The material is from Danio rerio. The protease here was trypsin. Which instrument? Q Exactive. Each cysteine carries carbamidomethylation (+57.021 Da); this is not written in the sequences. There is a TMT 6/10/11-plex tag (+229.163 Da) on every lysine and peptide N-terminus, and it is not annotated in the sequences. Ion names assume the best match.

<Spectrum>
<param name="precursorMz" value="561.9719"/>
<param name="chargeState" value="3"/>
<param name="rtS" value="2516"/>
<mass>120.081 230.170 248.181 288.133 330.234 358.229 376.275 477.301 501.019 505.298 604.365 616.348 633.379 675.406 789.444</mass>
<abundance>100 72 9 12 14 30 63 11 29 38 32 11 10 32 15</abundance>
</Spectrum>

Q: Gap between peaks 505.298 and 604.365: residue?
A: Difference 99.067, in line with valine (V) (residue mass 99.068).

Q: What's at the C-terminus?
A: K, that is, lysine.

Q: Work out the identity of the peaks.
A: y1 376.275; y3 633.379; b1 358.229; b2 505.298; b3 604.365; b4 675.406; b5 789.444; y3-NH3 616.348; a1 330.234; a2 477.301; imm. F 120.081; cleaved tag 230.170

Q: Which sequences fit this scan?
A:
1. QFVANFDQEK 0.99

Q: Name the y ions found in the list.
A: y1 and y3.

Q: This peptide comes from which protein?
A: Apolipoprotein Bb, tandem duplicate 1 isoform X1 (apobb.1, A0A8M2B7H0), residues 2123 to 2132.

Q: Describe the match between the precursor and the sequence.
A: Compared with the calculated m/z (561.9751), the error amounts to -5.6 ppm.